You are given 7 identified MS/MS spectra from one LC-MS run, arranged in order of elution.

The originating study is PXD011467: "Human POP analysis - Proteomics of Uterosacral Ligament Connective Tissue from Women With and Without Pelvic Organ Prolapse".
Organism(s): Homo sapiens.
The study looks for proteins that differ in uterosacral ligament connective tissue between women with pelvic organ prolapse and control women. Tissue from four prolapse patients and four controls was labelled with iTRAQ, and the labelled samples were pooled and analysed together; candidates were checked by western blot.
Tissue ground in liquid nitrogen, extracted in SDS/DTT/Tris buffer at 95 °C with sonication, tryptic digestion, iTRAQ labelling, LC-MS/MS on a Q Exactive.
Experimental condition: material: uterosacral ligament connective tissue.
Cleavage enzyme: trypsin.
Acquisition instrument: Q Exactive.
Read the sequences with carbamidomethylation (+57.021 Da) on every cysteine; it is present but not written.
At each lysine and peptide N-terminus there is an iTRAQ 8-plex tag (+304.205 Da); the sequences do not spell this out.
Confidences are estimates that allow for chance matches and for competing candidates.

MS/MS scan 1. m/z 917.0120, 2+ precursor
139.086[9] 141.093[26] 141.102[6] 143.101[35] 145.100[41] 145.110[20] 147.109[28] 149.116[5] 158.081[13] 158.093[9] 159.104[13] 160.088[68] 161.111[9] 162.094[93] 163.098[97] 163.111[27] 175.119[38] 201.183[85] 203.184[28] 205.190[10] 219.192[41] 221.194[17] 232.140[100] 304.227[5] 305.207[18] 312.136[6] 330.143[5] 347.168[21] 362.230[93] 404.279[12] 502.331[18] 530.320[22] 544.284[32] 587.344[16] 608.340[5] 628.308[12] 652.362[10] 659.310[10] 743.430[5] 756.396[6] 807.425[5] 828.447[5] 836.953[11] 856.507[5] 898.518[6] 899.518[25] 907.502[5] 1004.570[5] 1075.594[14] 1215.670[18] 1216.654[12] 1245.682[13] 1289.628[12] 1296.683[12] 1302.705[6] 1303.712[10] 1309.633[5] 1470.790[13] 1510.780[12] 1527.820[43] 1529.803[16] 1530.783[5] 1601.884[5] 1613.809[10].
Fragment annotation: y1 175.119 | y2 232.140 | y3 347.168 | y7 1004.570 | y10 1245.682 | y11 1302.705 | y13 1470.790 | b1 362.230 | b3 530.320 | b4 587.344 | b7 828.447 | b11^2 743.430 | y1-NH3 158.093 | y3-NH3 330.143 | a3 502.331 | parent-H2O^2 907.502 | y11 M+1 1303.712
Proposed peptide: GPAGPSGPAGKDGR via the M+1 peak 0.99
Modified residues: only the fixed ones
Elemental formula: C64[13C]14H130N24[15N]2O24
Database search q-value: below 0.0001
Protein's organism: Homo sapiens
Residues whose order the peaks leave open: P2-A3, P5-G7, P8-K11

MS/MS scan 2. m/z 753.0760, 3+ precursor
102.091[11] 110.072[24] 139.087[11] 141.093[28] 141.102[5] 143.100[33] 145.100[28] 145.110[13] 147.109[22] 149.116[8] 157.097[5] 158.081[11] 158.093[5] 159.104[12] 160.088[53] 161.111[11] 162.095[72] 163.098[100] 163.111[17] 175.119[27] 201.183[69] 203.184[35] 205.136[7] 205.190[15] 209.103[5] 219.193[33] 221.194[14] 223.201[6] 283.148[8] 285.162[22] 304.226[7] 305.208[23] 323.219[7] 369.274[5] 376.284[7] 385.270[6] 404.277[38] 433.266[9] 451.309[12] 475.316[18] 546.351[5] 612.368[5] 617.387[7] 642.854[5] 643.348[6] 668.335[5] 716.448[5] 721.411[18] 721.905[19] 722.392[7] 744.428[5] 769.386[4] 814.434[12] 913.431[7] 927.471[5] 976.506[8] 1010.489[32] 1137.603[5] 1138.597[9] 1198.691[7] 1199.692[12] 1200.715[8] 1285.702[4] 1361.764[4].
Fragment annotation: y1 175.119 | y6 668.335 | y7 769.386 | y9 913.431 | y10 1010.489 | y11^2 721.905 | b1 404.277 | b2 475.316 | b3 612.368 | b5 814.434 | b9^2 744.428 | y1-NH3 158.093 | a1 376.284 | imm(H) 110.072
Proposed peptide: VAHSDKPGSTSTASFR via the M+1 peak 0.99
Modified residues: only the fixed ones
Elemental formula: C83[13C]14H158N28[15N]2O31
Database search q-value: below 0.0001
Protein's organism: Homo sapiens
Residues whose order the peaks leave open: S4-D5, G8-S9, S11-F15

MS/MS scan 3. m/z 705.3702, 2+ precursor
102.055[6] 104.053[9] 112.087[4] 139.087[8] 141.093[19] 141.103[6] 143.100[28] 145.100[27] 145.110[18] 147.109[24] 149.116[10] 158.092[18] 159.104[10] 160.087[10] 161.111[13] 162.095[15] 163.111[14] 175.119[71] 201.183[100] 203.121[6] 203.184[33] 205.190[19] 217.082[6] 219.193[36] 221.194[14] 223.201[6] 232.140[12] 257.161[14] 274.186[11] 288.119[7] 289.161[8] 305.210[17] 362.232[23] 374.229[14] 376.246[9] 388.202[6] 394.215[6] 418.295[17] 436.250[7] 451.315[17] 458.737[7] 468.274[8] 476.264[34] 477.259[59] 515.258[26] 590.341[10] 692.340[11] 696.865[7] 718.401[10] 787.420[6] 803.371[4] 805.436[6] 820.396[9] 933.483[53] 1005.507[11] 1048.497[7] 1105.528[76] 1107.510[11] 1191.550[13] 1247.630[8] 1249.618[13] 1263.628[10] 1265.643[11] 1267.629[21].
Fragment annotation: y1 175.119 | y2 274.186 | y4 476.264 | y6 692.340 | y7 820.396 | y8 933.483 | y9 1048.497 | b1 362.232 | b2 477.259 | b3 590.341 | b4 718.401 | b5 805.436 | b7 1005.507 | y1-NH3 158.092 | y2-NH3 257.161 | y3-NH3 388.202 | y7-NH3 803.371 | y8-NH3^2 458.737 | b5-H2O 787.420 | parent-NH3^2 696.865 | internal SQ[Deamidated]A 288.119 | imm(M) 104.053 | imm(R-NH3) 112.087 | whole tag 305.210
Proposed peptide: GDLQSQ[Deamidated]AMVR 0.99
Modified residues: deamidation on Q6
Elemental formula: C51[13C]7H100N17[15N]O20S
Precursor error: -2.0 ppm
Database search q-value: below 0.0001
Protein's organism: Homo sapiens
Residues whose order the peaks leave open: none

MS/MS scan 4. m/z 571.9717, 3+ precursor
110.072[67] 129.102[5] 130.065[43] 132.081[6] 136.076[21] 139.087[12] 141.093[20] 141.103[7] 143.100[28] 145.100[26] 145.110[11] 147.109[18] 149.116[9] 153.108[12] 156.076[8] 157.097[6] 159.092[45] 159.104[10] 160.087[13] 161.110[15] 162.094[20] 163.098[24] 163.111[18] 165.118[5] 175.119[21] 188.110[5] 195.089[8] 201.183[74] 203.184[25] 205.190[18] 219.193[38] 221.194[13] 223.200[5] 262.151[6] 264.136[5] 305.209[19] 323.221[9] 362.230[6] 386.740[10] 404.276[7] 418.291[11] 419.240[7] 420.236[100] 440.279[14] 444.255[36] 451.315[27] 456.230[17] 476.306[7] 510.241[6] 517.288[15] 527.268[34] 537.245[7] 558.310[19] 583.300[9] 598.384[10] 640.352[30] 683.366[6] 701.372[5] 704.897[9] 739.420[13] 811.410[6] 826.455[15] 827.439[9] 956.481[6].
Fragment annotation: y1 175.119 | y2 262.151 | y4 456.230 | y5 527.268 | y5^2 264.136 | y6 640.352 | y7 739.420 | y8 826.455 | b1 420.236 | b2 517.288 | b4 701.372 | y5-NH3 510.241 | b4-H2O 683.366 | b6-H2O 956.481 | imm(H) 110.072 | imm(W) 159.092
Proposed peptide: DPPSWSVLAGHSR via the M+1 peak 0.99
Modified residues: only the fixed ones
Elemental formula: C69[13C]7H117N22[15N]O22
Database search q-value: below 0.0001
Protein's organism: Homo sapiens
Residues whose order the peaks leave open: P3-S4, G10-H11

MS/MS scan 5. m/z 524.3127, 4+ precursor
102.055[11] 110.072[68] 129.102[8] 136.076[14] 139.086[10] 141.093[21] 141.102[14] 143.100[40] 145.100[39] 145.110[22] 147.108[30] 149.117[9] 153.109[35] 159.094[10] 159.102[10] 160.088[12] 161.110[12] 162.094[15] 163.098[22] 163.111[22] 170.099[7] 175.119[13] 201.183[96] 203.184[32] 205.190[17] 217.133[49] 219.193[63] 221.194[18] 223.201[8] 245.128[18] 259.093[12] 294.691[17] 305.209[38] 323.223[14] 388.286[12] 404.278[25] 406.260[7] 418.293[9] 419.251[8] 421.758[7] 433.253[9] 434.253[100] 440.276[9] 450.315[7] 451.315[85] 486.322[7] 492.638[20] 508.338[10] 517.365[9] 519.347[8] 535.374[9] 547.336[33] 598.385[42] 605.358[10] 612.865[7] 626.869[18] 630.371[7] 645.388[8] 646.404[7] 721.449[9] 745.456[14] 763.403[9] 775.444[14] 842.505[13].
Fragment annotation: y1 451.315 | y2 598.385 | y3 745.456 | y4 842.505 | y4^2 421.758 | b1 434.253 | b2 547.336 | b4 763.403 | b6^2 626.869 | b3-H2O 630.371 | a1 406.260 | a2 519.347 | imm(E) 102.055 | whole tag 305.209
Proposed peptide: EITN[Deamidated]GKPFFK 0.90
Modified residues: deamidation on N4
Elemental formula: C77[13C]21H156N21[15N]3O25
Precursor error: -3.4 ppm
Protein's organism: Homo sapiens
Residues whose order the peaks leave open: T3-N4, G5-K6

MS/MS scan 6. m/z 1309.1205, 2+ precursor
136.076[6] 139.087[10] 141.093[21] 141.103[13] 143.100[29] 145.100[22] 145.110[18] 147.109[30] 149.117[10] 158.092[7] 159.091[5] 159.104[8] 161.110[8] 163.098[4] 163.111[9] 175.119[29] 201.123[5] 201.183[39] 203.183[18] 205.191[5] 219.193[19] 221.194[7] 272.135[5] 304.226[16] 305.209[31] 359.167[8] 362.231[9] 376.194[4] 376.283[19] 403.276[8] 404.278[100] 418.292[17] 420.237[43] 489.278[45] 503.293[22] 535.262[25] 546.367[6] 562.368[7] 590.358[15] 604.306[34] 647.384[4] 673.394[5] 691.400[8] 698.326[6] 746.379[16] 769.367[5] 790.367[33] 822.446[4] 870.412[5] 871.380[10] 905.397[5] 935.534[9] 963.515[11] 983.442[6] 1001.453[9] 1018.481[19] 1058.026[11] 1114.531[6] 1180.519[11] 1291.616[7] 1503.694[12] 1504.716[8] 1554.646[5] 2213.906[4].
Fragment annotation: y1 175.119 | y3 376.194 | y4 489.278 | y5 604.306 | y7 790.367 | y8 905.397 | y9 1018.481 | y13 1554.646 | b1 404.278 | b2 590.358 | b3 691.400 | b6 963.515 | y1-NH3 158.092 | y3-NH3 359.167 | y9-NH3 1001.453 | b3-H2O 673.394 | a1 376.283 | a2 562.368 | imm(Y) 136.076 | imm(W) 159.091
Proposed peptide: VWTSGQVEEYDLDADDINSR via the M+1 peak 0.99
Modified residues: only the fixed ones
Elemental formula: C105[13C]7H170N29[15N]O42
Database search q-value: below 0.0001
Protein's organism: Homo sapiens
Residues whose order the peaks leave open: S4-Q6, E8-D11, A14-D15, N18-S19

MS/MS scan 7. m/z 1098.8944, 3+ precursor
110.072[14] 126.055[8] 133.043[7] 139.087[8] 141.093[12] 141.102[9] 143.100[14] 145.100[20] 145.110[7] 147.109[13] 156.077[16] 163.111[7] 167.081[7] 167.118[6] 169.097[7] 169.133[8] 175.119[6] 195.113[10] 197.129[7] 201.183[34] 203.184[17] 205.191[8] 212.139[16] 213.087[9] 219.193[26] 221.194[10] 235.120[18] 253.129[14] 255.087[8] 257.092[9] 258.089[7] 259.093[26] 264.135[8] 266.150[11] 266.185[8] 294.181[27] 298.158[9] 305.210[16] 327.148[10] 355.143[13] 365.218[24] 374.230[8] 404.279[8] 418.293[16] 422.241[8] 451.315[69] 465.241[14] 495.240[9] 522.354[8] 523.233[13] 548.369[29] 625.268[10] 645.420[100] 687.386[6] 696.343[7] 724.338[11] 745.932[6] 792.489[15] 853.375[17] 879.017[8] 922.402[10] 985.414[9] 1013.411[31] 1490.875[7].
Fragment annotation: y1 451.315 | y2 548.369 | y3 645.420 | y4 792.489 | y14^2 879.017 | b1 465.241 | b2 625.268 | b3 724.338 | b4 853.375 | b5 1013.411 | a3 696.343 | a5 985.414 | internal PAP 266.150 | internal PPV 294.181 | internal CPP 355.143 | internal APPV 365.218 | internal PPVAG 422.241 | internal PPCPA 523.233 | imm(C(cam)) 133.043 | whole tag 305.210
Proposed peptide: CCVECPPCPAPPVAGPSVFLFPPK via the M+3 peak 0.90
Modified residues: only the fixed ones
Elemental formula: C135[13C]14H231N35[15N]2O38S4
Residues whose order the peaks leave open: P6-A10, P11-L20